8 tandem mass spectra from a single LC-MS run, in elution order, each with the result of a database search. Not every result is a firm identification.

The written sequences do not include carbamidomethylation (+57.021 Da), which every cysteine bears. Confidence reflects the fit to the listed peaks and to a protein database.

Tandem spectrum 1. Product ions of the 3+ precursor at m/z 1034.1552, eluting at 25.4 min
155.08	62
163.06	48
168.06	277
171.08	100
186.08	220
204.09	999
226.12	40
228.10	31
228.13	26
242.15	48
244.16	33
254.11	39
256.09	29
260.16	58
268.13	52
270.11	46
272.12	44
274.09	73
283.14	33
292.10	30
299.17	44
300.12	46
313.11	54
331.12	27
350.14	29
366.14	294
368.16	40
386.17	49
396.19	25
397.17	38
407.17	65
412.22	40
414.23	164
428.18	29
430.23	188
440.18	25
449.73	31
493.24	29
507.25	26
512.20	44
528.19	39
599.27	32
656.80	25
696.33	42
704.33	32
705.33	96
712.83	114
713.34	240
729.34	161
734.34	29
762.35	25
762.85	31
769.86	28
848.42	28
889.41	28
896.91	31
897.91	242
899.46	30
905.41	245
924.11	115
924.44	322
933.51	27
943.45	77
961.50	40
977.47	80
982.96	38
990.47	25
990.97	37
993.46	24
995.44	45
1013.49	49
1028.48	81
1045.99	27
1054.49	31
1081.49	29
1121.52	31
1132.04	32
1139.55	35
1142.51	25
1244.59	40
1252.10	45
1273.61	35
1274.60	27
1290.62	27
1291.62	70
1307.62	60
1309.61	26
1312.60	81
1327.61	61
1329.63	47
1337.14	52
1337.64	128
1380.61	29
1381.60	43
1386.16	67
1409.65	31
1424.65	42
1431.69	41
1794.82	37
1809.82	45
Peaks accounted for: {"260.16": "y2+ +P[+15.9949]K", "430.23": "y4+ +P[+15.9949]G", "729.34": "y7+ +P[+15.9949]GE", "1028.48": "y10+ +NGK", "1327.61": "y13+ +P[+15.9949]GE", "1424.65": "y14+ +P", "712.83": "y14++", "769.86": "y16++ +GG", "1809.82": "y19+ +P[+15.9949]GT", "905.41": "y19++", "990.47": "y21++ +GL", "1054.49": "y22++ +Q", "1139.55": "y24++ +GL", "1252.10": "y26++ +PQ", "1337.14": "y28++ +P[+15.9949]G", "331.12": "b4+", "428.18": "b5+ +P", "993.46": "b11+", "1121.52": "b12+ +Q", "1291.62": "b14+ +GL", "242.15": "y2-H2O+", "299.17": "y3-H2O+", "412.22": "y4-H2O+", "599.27": "y6-NH3+", "1309.61": "y13-H2O+", "704.33": "y14-NH3++", "896.91": "y19-NH3++", "1045.99": "y22-NH3++", "256.09": "b3-H2O+", "313.11": "b4-H2O+", "1273.61": "b14-H2O+", "1274.60": "b14-NH3+", "254.11": "internal P[+15.9949]GT-H2O", "268.13": "internal GPP[+15.9949]", "272.12": "internal P[+15.9949]GT", "283.14": "internal GPQ", "300.12": "internal P[+15.9949]GE", "386.17": "internal P[+15.9949]GTGG", "396.19": "internal P[+15.9949]GPQ", "397.17": "internal PP[+15.9949]GE", "493.24": "internal PP[+15.9949]GPQ", "990.97": "y21++ 13C", "1337.64": "y28++ 13C"}
Sequence: GDTGPP[+15.9949]GPQGLQGLP[+15.9949]GTGGPP[+15.9949]GENGKP[+15.9949]GEP[+15.9949]GP[+15.9949]K, about even

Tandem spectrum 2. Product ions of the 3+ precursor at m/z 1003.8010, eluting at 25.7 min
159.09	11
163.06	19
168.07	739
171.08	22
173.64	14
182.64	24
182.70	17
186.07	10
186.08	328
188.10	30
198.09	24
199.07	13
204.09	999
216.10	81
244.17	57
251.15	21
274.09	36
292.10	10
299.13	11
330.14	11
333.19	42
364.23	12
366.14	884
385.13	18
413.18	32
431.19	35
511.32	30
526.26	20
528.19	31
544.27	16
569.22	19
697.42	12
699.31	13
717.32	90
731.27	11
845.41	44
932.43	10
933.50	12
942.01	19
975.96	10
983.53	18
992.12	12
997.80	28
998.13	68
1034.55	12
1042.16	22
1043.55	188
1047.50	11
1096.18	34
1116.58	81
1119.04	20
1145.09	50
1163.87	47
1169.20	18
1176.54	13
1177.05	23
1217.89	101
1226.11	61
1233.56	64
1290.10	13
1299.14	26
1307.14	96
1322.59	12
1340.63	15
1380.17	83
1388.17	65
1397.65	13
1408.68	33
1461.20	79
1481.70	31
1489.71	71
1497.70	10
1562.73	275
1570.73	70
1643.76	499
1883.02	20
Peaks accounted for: {"333.19": "y2+ +WK", "717.32": "y6+", "845.41": "y7+ +K", "1408.68": "y12+", "975.96": "y17++", "1119.04": "y20++ +GTQ", "1176.54": "y21++ +N[+0.9840]", "1233.56": "y22++ +N", "1290.10": "y23++ +I", "1340.63": "y24++ +T", "1397.65": "y25++ +N", "216.10": "b2+ +NT", "330.14": "b3+ +N", "431.19": "b4+ +T", "544.27": "b5+ +I", "699.31": "y6-H2O+", "198.09": "b2-H2O+", "199.07": "b2-NH3+", "413.18": "b4-H2O+", "526.26": "b5-H2O+", "188.10": "a2+", "997.80": "prec-H2O+++", "998.13": "prec-NH3+++", "159.09": "imm. W", "1177.05": "y21++ 13C"}
Sequence: NTNTINN[+0.9840]GTQQQAQSM[+15.9949]TTTIKPGDDWK, highly likely
Formula: C123H197N37O49S
Explained intensity: 12%
Order not fixed by the main ion series: N1-T2, G8-Q10, Q11-S15, M16-I20, P22-D25, W26-K27

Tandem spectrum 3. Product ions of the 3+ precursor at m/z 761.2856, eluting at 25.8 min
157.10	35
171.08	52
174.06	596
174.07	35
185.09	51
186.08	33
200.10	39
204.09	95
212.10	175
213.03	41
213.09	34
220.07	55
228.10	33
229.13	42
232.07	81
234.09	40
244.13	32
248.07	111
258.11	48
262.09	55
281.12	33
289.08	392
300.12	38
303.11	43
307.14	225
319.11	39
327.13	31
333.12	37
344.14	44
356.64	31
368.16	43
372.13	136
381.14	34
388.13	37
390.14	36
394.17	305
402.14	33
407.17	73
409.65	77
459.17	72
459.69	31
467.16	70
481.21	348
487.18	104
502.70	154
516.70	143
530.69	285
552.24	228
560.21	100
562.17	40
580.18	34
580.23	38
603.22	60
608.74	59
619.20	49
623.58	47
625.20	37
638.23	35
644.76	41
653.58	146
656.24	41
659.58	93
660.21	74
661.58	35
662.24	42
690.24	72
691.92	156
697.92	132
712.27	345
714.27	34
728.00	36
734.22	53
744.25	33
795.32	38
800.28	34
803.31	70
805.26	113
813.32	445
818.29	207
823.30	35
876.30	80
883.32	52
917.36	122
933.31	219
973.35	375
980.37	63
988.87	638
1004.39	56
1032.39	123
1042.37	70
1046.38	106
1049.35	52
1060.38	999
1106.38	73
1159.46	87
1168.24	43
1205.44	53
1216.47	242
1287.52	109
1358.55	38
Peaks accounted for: none
Sequence: unknown

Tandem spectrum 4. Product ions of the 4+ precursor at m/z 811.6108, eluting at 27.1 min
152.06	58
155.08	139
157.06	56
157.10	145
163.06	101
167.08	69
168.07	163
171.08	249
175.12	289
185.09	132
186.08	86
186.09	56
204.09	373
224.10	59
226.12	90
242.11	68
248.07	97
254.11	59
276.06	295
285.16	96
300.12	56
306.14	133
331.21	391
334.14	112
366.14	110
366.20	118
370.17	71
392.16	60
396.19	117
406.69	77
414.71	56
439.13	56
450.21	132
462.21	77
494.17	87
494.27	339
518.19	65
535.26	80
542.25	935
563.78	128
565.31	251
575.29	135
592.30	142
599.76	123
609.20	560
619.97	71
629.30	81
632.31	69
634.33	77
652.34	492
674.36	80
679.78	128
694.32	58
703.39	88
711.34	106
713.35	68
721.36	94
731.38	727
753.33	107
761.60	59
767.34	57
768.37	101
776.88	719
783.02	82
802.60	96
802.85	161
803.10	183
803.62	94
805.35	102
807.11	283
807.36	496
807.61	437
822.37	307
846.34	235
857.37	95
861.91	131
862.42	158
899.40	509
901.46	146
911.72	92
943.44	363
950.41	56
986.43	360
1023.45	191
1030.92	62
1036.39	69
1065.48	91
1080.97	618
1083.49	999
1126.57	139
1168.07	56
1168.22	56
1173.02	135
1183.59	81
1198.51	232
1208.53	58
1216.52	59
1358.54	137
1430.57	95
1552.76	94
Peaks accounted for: {"175.12": "y1+ +R", "331.21": "y3+ +GV", "494.27": "y4+ +Y", "565.31": "y5+ +A", "652.34": "y6+ +S", "406.69": "y7++ +C", "899.40": "y8+ +S", "450.21": "y8++", "986.43": "y9+ +S", "1083.49": "y10+ +P", "542.25": "y10++", "1198.51": "y11+ +D", "599.76": "y11++", "1358.54": "y12+ +C", "679.78": "y12++", "846.34": "y15++ +P[+15.9949]GY", "1030.92": "y19++", "155.08": "b2+ +GP", "462.21": "b5+ +P[+15.9949]GH", "575.29": "b6+ +L", "632.31": "b7+ +G", "731.38": "b8+ +V", "366.20": "b8++", "901.46": "b10+ +P[+15.9949]G", "1126.57": "b12+ +PQ", "563.78": "b12++", "1183.59": "b13+ +G", "592.30": "b13++", "1552.76": "b17+", "776.88": "b17++", "861.91": "b19++ +P[+15.9949]G", "943.44": "b20++ +Y", "1023.45": "b21++ +C", "1080.97": "b22++ +D", "1173.02": "b24++ +PS", "1216.52": "b25++ +S", "634.33": "y6-H2O+", "1065.48": "y10-H2O+", "768.37": "b17-NH3++", "703.39": "a8+", "807.11": "prec-H2O++++", "807.36": "prec-NH3++++", "157.10": "internal GV", "167.08": "internal PS-H2O", "171.08": "internal P[+15.9949]G", "185.09": "internal PS", "186.09": "internal QG", "226.12": "internal PQ", "242.11": "internal QP[+15.9949]", "248.07": "internal SC", "276.06": "internal CD", "300.12": "internal DPS", "334.14": "internal P[+15.9949]GY", "370.17": "internal QGPS", "396.19": "internal P[+15.9949]GPQ", "439.13": "internal YCD", "494.17": "internal P[+15.9949]GYC", "609.20": "internal P[+15.9949]GYCD", "807.61": "prec-NH3++++ 13C", "862.42": "b19++ 13C"}
Sequence: GPP[+15.9949]GHLGVP[+15.9949]GPQGPSGQP[+15.9949]GYCDPSSCSAYGVR, more likely than not

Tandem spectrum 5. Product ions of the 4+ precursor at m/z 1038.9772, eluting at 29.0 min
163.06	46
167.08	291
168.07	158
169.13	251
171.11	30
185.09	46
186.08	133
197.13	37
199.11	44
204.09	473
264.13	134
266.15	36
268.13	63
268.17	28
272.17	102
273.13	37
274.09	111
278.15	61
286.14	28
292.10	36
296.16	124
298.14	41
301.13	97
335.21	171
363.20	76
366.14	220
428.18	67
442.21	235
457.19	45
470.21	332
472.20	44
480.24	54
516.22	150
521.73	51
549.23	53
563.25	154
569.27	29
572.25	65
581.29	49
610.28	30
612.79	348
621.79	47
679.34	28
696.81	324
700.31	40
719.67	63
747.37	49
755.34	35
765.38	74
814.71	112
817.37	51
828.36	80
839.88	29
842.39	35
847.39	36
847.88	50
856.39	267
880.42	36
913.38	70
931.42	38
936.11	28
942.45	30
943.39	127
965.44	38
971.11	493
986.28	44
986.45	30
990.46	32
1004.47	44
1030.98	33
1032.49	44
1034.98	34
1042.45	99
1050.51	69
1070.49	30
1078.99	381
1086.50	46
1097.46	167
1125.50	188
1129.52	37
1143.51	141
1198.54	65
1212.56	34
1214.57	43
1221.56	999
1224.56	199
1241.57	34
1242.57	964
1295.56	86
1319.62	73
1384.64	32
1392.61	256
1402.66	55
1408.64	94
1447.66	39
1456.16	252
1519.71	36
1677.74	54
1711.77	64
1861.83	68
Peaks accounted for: {"272.17": "y2+ +PR", "913.38": "y7+", "457.19": "y7++", "1097.46": "y9+ +PS", "549.23": "y9++", "1295.56": "y11+ +PT", "1392.61": "y12+ +P", "696.81": "y12++", "1677.74": "y15+ +PST", "1861.83": "y17+ +PS", "931.42": "y17++", "1078.99": "y20++ +PPT", "719.67": "y20+++", "1129.52": "y21++ +T", "1221.56": "y23++ +PS", "814.71": "y23+++", "1319.62": "y25++ +PV", "1456.16": "y27++ +P[+15.9949]C", "971.11": "y27+++", "301.13": "b2+ +HY", "516.22": "b4+ +TN", "700.31": "b6+ +PS", "828.36": "b7+ +Q", "943.39": "b8+ +D", "472.20": "b8++", "1042.45": "b9+ +V", "521.73": "b9++", "1143.51": "b10+ +T", "572.25": "b10++", "1242.57": "b11+ +V", "621.79": "b11++", "1711.77": "b15+", "856.39": "b15++", "1070.49": "y20-NH3++", "1212.56": "y23-H2O++", "1447.66": "y27-NH3++", "1125.50": "b10-H2O+", "563.25": "b10-H2O++", "1224.56": "b11-H2O+", "612.79": "b11-H2O++", "847.39": "b15-H2O++", "847.88": "b15-NH3++", "1519.71": "b29-H2O++", "273.13": "a2+", "1214.57": "a11+", "167.08": "internal PS-H2O", "169.13": "internal PV-CO", "171.11": "internal TP-CO", "185.09": "internal PS", "197.13": "internal PV", "199.11": "internal TP", "268.13": "internal PST-H2O", "278.15": "internal TPP-H2O", "286.14": "internal PST", "296.16": "internal TPP", "428.18": "internal PSQD", "470.21": "internal VP[+15.9949]CP", "480.24": "internal PSTPP", "581.29": "internal PSTPPT"}
Sequence: HYTNPSQDVTVP[+15.9949]CPVPSTPPTPSPSTPPTPSPSCCHPR, more likely than not; HYTNPSQDVTVPCP[+15.9949]VPSTPPTPSPSTPPTPSPSCCHPR, less likely
The fragments leave the site open.

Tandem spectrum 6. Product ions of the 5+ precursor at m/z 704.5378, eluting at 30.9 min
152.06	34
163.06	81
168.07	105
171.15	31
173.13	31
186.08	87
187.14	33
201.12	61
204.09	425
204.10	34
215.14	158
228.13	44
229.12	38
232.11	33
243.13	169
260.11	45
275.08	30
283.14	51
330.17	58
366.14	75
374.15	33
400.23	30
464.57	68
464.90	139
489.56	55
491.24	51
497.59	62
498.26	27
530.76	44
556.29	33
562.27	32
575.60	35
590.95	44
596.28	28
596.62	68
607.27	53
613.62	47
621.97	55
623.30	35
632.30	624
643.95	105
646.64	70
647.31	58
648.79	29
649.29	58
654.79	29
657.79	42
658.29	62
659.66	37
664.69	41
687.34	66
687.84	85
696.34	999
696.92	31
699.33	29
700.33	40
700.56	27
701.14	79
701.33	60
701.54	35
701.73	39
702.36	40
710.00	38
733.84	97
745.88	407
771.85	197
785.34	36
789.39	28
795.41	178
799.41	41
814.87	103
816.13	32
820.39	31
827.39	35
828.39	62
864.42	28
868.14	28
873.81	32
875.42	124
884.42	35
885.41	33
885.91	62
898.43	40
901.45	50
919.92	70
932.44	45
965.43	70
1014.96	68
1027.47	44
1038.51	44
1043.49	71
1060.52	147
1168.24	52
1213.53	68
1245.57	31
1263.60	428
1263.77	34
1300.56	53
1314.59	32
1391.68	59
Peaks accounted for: {"702.36": "y5+", "901.45": "y7+ +AQ", "1038.51": "y8+ +H", "1391.68": "y12+", "696.34": "y12++", "464.57": "y12+++", "745.88": "y13++ +V", "497.59": "y13+++", "795.41": "y14++ +V", "875.42": "y15++ +C", "932.44": "y16++ +N", "621.97": "y16+++", "659.66": "y17+++ +L", "243.13": "b2+ +IE", "330.17": "b3+ +S", "827.39": "b8+", "898.43": "b9+ +A", "1027.47": "b10+ +E", "1213.53": "b12+ +GE", "607.27": "b12++", "1314.59": "b13+ +T", "657.79": "b13++", "771.85": "b15++ +LD", "828.39": "b16++ +L", "885.41": "b17++ +N", "965.43": "b18++ +C", "1014.96": "b19++ +V", "884.42": "y7-NH3+", "687.34": "y12-H2O++", "687.84": "y12-NH3++", "648.79": "b13-H2O++", "215.14": "a2+", "701.14": "prec-NH3^5", "173.13": "internal VT-CO", "201.12": "internal VT", "228.13": "internal LN", "229.12": "internal LD", "232.11": "internal CV-CO", "260.11": "internal CV", "275.08": "internal NC", "283.14": "internal PGQ", "374.15": "internal NCV", "491.24": "internal PGQAH", "562.27": "internal PGQAHA", "658.29": "b13++ 13C", "885.91": "b17++ 13C"}
Sequence: IESSSSHVAEGETLDLNCVVPGQAHAQVTW[+31.9898]HK, about even

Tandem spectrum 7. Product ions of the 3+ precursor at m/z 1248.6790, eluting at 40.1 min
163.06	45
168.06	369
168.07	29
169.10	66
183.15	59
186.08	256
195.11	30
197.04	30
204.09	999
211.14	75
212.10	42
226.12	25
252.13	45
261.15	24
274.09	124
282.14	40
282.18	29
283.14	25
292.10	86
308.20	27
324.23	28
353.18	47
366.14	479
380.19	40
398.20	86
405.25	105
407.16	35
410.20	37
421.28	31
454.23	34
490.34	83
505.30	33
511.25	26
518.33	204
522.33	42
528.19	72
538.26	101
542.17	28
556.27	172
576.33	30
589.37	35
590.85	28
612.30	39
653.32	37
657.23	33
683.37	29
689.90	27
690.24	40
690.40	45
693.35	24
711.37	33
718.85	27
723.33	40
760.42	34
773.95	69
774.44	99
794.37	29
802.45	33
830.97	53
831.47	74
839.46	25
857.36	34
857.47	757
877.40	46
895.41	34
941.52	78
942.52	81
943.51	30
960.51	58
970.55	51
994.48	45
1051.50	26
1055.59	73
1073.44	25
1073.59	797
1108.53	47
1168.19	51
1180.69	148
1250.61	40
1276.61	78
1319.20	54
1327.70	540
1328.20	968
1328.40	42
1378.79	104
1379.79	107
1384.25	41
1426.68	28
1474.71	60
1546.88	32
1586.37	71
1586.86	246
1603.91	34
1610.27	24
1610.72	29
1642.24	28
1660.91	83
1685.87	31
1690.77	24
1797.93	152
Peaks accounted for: {"261.15": "y2+ +NK", "802.45": "y7+", "1546.88": "y13+", "773.95": "y13++", "1603.91": "y14+ +G", "1073.59": "y20++", "1586.86": "y14-NH3+", "774.44": "y13++ 13C"}
Sequence: TSFLHLLHQNSFATGLTATVGVDFRVKTLLVDNK picked at isotope +1, less likely; TSFLHLLHQN[+0.9840]SFATGLTATVGVDFRVKTLLVDNK, less likely
A deamidated peptide is hard to tell from a heavier isotope of the unmodified one.

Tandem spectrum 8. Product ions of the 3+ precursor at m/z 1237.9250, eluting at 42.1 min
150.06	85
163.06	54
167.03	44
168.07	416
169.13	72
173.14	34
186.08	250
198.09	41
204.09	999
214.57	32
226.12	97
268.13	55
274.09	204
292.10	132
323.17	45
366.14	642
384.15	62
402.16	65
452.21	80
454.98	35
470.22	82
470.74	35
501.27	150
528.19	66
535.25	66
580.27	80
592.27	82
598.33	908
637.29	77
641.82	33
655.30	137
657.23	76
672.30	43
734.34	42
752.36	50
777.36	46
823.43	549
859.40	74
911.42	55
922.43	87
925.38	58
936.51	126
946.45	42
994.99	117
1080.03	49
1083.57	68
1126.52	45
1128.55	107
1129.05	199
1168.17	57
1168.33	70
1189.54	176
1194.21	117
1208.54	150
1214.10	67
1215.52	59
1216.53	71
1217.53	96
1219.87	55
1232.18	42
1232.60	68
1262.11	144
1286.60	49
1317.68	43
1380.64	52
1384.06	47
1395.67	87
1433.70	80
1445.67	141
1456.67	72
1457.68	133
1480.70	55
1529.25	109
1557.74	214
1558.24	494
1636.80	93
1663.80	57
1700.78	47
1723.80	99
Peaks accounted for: {"501.27": "y4+", "598.33": "y5+ +P", "823.43": "y7+ +PQ", "936.51": "y8+ +L", "1083.57": "y9+ +F", "1317.68": "y11+ +FS", "1636.80": "y14+ +GFD", "994.99": "y18++", "1080.03": "y20++ +P[+15.9949]G", "1128.55": "y21++ +P", "1262.11": "y24++ +PP[+15.9949]G", "1395.67": "y27++ +PP[+15.9949]G", "1480.70": "y29++ +P[+15.9949]G", "1529.25": "y30++ +P", "1557.74": "y31++ +G", "402.16": "b5+", "655.30": "b8+ +PVG", "752.36": "b9+ +P", "922.43": "b11+ +P[+15.9949]G", "1189.54": "b14+ +PP[+15.9949]G", "1286.60": "b15+ +P", "1456.67": "b17+ +P[+15.9949]G", "1723.80": "b20+ +PP[+15.9949]G", "384.15": "b5-H2O+", "580.27": "b7-H2O+", "637.29": "b8-H2O+", "734.34": "b9-H2O+", "226.12": "internal AGP", "268.13": "internal GPP[+15.9949]", "323.17": "internal PQP", "452.21": "internal PPQE", "535.25": "internal PP[+15.9949]GPP[+15.9949]G", "1129.05": "y21++ 13C", "1558.24": "y31++ 13C"}
Sequence: TGDAGPVGPP[+15.9949]GPP[+15.9949]GPP[+15.9949]GPP[+15.9949]GPPSAGFDFSFLPQPPQEK, less likely

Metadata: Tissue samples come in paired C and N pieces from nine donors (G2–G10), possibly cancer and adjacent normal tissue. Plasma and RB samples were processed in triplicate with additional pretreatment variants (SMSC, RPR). Proteins were proteolysed with trypsin. Ion dissociation was performed by HCD.